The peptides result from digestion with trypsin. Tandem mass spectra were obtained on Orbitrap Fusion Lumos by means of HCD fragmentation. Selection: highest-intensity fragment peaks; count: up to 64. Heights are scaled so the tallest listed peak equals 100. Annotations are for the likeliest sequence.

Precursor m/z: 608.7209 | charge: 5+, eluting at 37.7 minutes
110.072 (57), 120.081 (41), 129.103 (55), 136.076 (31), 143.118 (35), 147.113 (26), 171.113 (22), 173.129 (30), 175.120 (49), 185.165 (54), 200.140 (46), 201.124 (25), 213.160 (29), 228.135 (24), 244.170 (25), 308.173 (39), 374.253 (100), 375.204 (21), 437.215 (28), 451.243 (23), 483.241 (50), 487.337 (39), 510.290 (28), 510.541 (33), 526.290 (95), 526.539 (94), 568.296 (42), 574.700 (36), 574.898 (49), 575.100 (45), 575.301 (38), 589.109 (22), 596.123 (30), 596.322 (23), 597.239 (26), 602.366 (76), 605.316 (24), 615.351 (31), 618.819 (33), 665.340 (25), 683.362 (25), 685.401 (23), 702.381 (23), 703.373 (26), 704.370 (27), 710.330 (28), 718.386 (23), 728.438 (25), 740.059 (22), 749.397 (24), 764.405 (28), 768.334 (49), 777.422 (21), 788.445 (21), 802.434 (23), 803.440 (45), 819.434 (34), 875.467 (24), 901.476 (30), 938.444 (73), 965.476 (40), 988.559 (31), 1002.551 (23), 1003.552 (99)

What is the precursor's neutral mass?
First m/z − 1.00728, then × 5: 3038.568 Da.

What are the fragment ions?
110.072  imm. H
143.118  a2
171.113  b2
175.120  y1
244.170  y4(2+)
308.173  b3
374.253  y3
375.204  y6(2+)
437.215  b4
451.243  y8-CH4SO(2+)
483.241  y8(2+)
487.337  y4
568.296  y10(2+)
574.700  y24(5+)
574.898  y24(5+) M+1
575.100  y24(5+) M+2
575.301  y24(5+) M+3
602.366  y5
605.316  parent-NH3(5+)
618.819  y11(2+)
685.401  y6-CH4SO
710.330  b6
749.397  y6
764.405  b20(3+)
777.422  y20(3+)
901.476  y8-CH4SO
938.444  b8
965.476  y8

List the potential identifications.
{"VAHEC(+57.02)ILDIRPLKEETGISEM(+15.99)DIAKR": 0.99}